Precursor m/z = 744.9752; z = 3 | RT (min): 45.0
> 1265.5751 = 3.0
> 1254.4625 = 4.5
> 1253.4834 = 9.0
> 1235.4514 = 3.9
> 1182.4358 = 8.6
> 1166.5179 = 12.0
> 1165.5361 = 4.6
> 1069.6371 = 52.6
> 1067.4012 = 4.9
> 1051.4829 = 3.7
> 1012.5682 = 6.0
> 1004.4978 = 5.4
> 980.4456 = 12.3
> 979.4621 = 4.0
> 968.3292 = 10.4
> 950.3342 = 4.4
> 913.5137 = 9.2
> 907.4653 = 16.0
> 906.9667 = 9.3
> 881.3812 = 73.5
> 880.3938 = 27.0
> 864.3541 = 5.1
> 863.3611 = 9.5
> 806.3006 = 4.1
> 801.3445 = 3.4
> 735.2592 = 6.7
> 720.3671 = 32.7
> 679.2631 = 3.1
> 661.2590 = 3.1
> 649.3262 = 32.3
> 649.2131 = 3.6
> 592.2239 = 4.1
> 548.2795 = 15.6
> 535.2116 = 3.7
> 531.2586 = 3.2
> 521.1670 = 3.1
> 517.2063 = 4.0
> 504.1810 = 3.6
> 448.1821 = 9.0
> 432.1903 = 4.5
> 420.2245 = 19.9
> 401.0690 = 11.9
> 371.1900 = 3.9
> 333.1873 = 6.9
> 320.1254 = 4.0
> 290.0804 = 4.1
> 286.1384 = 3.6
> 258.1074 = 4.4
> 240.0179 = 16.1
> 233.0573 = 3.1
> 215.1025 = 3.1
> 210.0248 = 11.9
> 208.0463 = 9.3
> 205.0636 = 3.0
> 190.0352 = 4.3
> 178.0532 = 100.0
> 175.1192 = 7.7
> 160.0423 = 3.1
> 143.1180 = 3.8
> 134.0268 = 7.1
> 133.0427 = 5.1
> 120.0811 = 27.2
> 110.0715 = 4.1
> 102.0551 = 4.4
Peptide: unidentified
Observed mass: 2231.904 Da

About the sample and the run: The proteins had been digested by trypsin. MS instrument: Q Exactive | fragmentation: HCD.